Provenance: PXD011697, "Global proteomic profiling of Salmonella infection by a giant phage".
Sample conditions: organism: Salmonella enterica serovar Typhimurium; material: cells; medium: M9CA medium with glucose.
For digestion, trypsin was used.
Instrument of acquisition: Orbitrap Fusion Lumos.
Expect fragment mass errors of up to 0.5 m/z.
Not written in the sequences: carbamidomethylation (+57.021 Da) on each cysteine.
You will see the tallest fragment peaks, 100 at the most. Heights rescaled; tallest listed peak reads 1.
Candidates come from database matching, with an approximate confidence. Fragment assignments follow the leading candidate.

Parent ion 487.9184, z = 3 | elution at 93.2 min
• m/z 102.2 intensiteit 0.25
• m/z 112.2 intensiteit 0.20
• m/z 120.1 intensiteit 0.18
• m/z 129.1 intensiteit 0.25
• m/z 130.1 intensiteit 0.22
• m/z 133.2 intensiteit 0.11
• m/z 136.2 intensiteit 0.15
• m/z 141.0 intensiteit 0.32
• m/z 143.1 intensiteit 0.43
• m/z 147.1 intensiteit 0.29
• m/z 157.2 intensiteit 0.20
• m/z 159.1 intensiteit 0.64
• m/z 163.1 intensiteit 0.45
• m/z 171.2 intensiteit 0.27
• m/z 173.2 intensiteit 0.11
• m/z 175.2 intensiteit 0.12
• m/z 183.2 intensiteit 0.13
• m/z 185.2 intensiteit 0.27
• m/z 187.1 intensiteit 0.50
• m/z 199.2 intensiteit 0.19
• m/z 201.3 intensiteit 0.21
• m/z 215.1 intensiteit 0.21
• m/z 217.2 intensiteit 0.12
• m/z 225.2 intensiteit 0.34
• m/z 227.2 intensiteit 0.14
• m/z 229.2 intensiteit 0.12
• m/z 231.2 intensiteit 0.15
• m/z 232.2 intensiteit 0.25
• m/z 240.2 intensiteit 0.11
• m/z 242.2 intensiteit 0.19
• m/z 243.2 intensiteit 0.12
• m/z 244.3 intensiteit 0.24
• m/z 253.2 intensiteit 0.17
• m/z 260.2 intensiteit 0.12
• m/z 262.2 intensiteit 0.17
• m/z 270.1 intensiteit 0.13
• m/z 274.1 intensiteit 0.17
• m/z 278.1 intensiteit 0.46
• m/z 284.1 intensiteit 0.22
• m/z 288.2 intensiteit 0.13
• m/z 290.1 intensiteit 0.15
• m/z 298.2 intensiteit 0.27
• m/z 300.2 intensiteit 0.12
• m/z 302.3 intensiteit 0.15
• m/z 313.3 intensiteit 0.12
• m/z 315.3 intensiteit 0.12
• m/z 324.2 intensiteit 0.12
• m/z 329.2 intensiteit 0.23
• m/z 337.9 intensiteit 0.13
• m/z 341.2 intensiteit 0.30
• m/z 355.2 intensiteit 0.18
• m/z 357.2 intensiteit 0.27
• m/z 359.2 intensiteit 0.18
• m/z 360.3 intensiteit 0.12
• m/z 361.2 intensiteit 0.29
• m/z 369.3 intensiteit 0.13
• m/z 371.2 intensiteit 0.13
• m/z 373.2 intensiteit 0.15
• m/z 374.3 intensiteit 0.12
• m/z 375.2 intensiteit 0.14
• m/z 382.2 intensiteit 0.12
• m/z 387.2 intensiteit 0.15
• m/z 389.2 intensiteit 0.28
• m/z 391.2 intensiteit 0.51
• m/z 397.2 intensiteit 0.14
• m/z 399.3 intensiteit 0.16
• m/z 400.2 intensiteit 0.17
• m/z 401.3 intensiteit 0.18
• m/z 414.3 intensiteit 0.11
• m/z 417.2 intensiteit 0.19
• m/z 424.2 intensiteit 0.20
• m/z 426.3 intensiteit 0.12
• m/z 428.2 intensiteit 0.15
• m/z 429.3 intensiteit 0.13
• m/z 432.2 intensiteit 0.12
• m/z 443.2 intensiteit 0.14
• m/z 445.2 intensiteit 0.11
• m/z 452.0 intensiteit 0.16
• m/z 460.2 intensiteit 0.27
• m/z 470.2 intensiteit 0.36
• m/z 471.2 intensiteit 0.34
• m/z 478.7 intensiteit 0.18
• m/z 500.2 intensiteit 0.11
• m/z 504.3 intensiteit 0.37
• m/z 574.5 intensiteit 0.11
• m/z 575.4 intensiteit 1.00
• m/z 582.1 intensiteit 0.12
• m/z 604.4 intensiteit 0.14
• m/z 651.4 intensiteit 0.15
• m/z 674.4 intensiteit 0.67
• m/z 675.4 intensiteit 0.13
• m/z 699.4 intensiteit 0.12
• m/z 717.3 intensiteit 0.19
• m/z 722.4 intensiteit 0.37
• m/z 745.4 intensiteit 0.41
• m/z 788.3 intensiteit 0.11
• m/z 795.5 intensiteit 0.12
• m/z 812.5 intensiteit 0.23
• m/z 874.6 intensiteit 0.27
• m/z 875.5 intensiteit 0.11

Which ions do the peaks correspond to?
129.1 is y_1-18; 147.1 is y_1; 159.1 is a_2; 187.1 is b_2; 278.1 is y_2; 357.2 is b_4; 359.2 is b_7(2+); 373.2 is y_7(2+) or y_3-18; 391.2 is y_3; 428.2 is b_5; 504.3 is y_4; 575.4 is y_5; 674.4 is y_6; 675.4 is y_6 M+1; 717.3 is b_7; 745.4 is y_7; 788.3 is b_8; 874.6 is y_8; 875.5 is y_8 M+1

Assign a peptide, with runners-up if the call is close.
GEGIACEAVALLMK
Confidence: 99%

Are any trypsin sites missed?
Missed sites: 0.

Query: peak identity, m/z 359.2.
It is b_7(2+) at m/z 359.2: the first 7 residues (GEGIACE), charge 2+.